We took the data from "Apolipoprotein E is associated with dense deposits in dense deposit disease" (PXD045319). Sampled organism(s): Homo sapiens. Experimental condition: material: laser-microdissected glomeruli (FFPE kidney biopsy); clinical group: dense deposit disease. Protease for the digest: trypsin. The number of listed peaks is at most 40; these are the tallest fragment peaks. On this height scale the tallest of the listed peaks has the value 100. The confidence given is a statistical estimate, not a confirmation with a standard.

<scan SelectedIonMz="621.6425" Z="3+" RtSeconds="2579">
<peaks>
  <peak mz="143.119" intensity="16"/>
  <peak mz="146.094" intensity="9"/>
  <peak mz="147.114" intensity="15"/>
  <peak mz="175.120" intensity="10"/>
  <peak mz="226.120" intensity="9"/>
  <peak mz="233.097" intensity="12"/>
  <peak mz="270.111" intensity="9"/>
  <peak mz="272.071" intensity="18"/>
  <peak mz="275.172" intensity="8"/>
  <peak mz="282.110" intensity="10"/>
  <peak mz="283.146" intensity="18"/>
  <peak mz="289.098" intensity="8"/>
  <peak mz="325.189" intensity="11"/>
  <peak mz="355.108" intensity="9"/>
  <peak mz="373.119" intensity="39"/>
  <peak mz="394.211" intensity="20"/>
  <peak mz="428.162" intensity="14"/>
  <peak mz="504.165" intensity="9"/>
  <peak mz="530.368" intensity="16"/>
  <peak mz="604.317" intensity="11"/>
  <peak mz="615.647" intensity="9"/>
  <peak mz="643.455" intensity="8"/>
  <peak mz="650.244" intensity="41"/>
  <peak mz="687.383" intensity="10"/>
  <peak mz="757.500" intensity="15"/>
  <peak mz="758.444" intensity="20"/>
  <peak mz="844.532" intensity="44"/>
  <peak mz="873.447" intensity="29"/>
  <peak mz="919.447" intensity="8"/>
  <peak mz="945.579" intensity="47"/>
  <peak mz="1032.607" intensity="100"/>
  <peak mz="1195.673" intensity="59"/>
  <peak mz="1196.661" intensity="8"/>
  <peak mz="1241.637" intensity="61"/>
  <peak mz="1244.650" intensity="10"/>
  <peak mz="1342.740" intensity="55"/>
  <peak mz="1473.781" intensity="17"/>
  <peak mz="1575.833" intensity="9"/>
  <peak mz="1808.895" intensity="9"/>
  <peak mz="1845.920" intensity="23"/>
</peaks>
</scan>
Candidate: QC[Carbamidomethyl]TMFYSTSNIK[Methyl]IQK
Probability correct: 85%
Other candidates: none close
Formula: C81H131N21O25S2; Monoisotopic mass: 1861.9066 Da; Explained intensity: 61%; Cleavages seen: 12 of 14; Order not shown by the fragments: Q1-C2, K12-I13
Peak annotations:
| m/z | ion |
|---|---|
| 147.114 | y1 +K |
| 275.172 | y2 +Q |
| 530.368 | y4 +K[Methyl]I |
| 643.455 | y5 +I |
| 757.500 | y6 +N |
| 844.532 | y7 +S |
| 945.579 | y8 +T |
| 1032.607 | y9 +S |
| 1195.673 | y10 +Y |
| 1342.740 | y11 +F |
| 1473.781 | y12 +M |
| 289.098 | b2 +QC[Carbamidomethyl] |
| 272.071 | b2-NH3 |
| 373.119 | b3-NH3 |
| 504.165 | b4-NH3 |
| 650.244 | b5-H2O |
| 615.647 | p-H2O+++ |
| 233.097 | TM internal |